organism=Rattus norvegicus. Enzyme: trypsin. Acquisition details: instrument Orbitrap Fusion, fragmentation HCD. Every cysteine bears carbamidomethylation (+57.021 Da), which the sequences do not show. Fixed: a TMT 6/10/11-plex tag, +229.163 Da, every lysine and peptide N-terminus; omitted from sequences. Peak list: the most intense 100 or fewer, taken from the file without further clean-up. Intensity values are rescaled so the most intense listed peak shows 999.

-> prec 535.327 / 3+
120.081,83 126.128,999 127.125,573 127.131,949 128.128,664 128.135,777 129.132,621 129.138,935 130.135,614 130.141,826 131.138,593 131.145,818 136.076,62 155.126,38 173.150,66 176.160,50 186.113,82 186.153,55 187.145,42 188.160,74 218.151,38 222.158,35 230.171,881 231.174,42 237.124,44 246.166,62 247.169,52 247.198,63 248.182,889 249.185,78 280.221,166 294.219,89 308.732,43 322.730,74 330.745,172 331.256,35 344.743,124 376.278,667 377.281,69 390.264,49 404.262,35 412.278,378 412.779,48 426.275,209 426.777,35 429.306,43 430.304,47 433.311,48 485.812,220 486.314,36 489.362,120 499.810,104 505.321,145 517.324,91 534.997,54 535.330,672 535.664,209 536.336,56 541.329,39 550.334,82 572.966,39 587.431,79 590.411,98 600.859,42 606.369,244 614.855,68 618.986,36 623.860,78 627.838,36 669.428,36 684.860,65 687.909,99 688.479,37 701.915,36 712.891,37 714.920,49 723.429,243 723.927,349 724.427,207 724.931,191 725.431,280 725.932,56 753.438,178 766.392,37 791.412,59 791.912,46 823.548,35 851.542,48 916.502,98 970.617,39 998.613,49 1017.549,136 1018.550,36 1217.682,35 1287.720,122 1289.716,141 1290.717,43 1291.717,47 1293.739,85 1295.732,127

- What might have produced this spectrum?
  KTYFTEK (very high, 99%)

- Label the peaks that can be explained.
  immonium F 120.081, tag reporter 126.128, tag reporter 127.125, tag reporter 127.131, tag reporter 128.128, tag reporter 128.135, tag reporter 129.132, tag reporter 129.138, tag reporter 130.135, tag reporter 130.141, tag reporter 131.138, tag reporter 131.145, immonium Y 136.076, whole tag 230.171, whole tag 13C 231.174, b1^2 294.219, b2^2 344.743, y1 376.278, y1 13C 377.281, b3^2 426.275, b3^2 13C 426.777, b4^2 499.810, y2 505.321, p^3 535.330, p^3 13C 535.664, b5-H2O^2 541.329, b5^2 550.334, b1 587.431, y3 606.369, b6^2 614.855, b2 688.479, y4 753.438, a3 823.548, b3 851.542, y5 916.502, a4 970.617, b4 998.613, y6 1017.549, y6 13C 1018.550